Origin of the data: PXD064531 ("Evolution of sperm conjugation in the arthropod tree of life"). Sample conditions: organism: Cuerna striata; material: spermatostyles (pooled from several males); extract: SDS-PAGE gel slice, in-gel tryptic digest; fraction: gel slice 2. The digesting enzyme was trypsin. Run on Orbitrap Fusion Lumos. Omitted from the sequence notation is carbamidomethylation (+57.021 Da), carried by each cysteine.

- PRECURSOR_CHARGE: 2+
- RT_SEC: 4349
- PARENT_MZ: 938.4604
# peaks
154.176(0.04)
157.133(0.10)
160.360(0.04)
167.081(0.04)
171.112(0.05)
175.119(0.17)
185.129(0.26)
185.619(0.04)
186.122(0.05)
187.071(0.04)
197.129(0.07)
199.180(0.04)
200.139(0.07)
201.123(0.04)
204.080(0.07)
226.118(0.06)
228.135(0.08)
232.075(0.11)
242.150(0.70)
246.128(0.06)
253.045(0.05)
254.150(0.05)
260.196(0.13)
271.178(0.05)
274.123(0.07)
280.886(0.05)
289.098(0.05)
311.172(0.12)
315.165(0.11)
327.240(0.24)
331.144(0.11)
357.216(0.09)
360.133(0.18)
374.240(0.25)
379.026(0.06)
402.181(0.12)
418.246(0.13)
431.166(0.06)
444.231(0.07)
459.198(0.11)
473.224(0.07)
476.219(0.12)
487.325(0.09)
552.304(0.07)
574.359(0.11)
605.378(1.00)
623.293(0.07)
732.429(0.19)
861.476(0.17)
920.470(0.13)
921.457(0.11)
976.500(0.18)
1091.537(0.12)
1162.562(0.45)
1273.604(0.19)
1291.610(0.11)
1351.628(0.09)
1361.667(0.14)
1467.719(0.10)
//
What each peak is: 157.133 [a2]; 171.112 [internal GL]; 185.129 [b2]; 187.071 [internal AD]; 200.139 [internal LN-28]; 201.123 [internal SL]; 204.080 [internal CA-28]; 228.135 [internal LN]; 232.075 [internal CA]; 242.150 [b3]; 246.128 [internal LC-28]; 260.196 [y2]; 274.123 [internal LC]; 315.165 [internal SLN]; 331.144 [internal GLC]; 357.216 [y3-17]; 360.133 [internal CAQ]; 374.240 [y3]; 402.181 [internal AGLC]; 487.325 [y4]; 574.359 [y5]; 732.429 [y7]; 861.476 [y8]; 976.500 [y9]; 1091.537 [y10]; 1162.562 [y11]; 1273.604 [y12-17]; 1361.667 [y13]
Best hit: LAGLCAQADDEGTSLNIK
Assignment confidence: high
Modifications: only the fixed ones
Elemental formula: C77H130N22O30S
Calculated mass: 1874.9044 Da
Share of listed intensity explained: 55%
Cleavages seen: 12 of 17
Neutral mass: 1874.906 Da
Order not fixed by the main ion series: L1-A2, L4-C5, A6-Q7, G12-T13, I17-K18